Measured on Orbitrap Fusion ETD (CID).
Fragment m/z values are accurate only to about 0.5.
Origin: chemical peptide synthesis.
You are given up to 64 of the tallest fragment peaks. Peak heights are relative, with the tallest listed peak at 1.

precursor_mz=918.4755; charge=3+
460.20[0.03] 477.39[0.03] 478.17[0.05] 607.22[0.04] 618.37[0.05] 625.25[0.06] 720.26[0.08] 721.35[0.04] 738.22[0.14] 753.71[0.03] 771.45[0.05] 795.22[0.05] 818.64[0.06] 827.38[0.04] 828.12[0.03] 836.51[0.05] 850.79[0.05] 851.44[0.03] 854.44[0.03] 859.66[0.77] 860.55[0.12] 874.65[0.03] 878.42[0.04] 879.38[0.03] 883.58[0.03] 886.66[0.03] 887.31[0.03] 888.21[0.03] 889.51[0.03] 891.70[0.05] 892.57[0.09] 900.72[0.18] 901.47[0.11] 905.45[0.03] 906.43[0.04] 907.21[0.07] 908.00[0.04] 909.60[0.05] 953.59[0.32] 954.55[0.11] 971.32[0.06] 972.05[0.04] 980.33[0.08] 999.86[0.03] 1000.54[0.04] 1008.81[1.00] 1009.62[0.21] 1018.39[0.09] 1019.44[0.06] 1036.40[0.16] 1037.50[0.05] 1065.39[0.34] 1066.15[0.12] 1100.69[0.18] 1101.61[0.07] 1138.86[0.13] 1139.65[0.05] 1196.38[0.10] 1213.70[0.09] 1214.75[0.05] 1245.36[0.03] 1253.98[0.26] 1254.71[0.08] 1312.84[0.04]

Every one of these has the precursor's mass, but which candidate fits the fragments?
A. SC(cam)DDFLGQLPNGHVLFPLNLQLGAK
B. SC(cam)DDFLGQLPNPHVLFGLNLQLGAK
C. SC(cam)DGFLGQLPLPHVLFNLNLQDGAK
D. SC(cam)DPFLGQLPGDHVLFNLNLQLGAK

(A)
Matching b and y ions: 22 for A, 13 for B, 7 for C and 9 for D.

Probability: 99%
Fragment ions:
- 953.59: y9
- 1100.69: y10 +F
- 1213.70: y11 +L
- 1312.84: y12 +V
- 859.66: y16^2
- 980.33: y18^2 +QL
- 1008.81: y19^2 +G
- 1065.39: y20^2 +L
- 1138.86: y21^2 +F
- 1196.38: y22^2 +D
- 1253.98: y23^2 +D
- 478.17: b4
- 625.25: b5 +F
- 738.22: b6 +L
- 795.22: b7 +G
- 1036.40: b9 +QL
- 827.38: b15^2
- 900.72: b16^2 +F
- 720.26: b6-H2O
- 1018.39: b9-H2O
- 954.55: y9 13C
- 1037.50: b9 13C
- 1101.61: y10 13C
- 1214.75: y11 13C